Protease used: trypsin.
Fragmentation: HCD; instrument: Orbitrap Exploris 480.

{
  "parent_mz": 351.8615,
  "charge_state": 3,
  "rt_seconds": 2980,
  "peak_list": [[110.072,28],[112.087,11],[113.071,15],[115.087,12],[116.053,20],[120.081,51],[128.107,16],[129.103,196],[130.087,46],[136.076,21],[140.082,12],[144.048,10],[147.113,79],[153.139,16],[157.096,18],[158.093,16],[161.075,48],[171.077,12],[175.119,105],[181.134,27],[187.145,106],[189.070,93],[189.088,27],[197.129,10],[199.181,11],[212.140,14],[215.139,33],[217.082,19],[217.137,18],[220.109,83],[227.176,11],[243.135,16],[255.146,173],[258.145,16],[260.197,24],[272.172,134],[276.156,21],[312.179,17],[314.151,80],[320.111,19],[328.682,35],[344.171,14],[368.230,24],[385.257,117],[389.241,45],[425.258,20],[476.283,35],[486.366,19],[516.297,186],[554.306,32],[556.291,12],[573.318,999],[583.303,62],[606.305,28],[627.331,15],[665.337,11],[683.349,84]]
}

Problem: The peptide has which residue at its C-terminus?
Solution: Arginine, i.e. R.

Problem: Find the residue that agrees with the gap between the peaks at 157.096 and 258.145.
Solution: Delta = 101.049; match: threonine (T) (residue mass 101.048).

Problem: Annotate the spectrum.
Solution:
110.07  Imm-H
112.09  Imm-R-NH3
129.10  a2
157.10  b2
158.09  y1-NH3
175.12  y1
258.15  b3
312.18  y2
425.26  y3
554.31  y4
665.34  y5-H2O
683.35  y5

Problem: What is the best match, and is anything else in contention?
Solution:
#1 GVTLEELHR (0.99)

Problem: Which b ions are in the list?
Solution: b2 and b3.

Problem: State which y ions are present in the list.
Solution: y1, y2, y3, y4 and y5.